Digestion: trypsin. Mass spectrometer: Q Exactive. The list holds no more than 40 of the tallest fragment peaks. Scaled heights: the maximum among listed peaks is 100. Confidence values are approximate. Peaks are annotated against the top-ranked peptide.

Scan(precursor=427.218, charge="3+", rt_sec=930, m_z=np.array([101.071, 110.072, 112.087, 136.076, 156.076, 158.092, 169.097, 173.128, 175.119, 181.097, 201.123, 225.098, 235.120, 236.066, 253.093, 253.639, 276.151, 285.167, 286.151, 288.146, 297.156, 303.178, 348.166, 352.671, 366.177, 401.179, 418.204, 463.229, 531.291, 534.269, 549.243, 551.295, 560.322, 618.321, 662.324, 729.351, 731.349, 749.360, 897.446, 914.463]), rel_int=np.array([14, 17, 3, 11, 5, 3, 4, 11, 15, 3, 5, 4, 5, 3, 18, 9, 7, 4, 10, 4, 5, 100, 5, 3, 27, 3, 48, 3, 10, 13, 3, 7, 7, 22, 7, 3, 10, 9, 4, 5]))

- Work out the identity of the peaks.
  101.071 imm Q, 110.072 imm H, 112.087 imm R-NH3, 158.092 y1-NH3, 169.097 internal PA, 175.119 y1, 201.123 a2, 225.098 internal DH-CO, 235.120 internal HP, 253.093 internal DH, 285.167 y2-H2O, 286.151 y2-NH3, 297.156 internal PAQ, 303.178 y2, 348.166 b3-H2O, 366.177 b3, 401.179 y3-NH3, 418.204 y3, 463.229 b4, 531.291 y4, 534.269 b5, 618.321 y5, 662.324 b6, 729.351 y6-NH3, 731.349 b7-H2O, 749.360 b7, 897.446 y8-NH3, 914.463 y8

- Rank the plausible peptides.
  LDHPAQSIDQR
Assignment confidence: near certain
Other contenders: none

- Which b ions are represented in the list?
  b3, b4, b5, b6 and b7.

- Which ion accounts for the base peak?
  m/z 303.178, ion y2, the last 2 residues (QR), charge 1+.

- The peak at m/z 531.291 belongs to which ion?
  m/z 531.291 is y4: the last 4 residues (IDQR), charge 1+.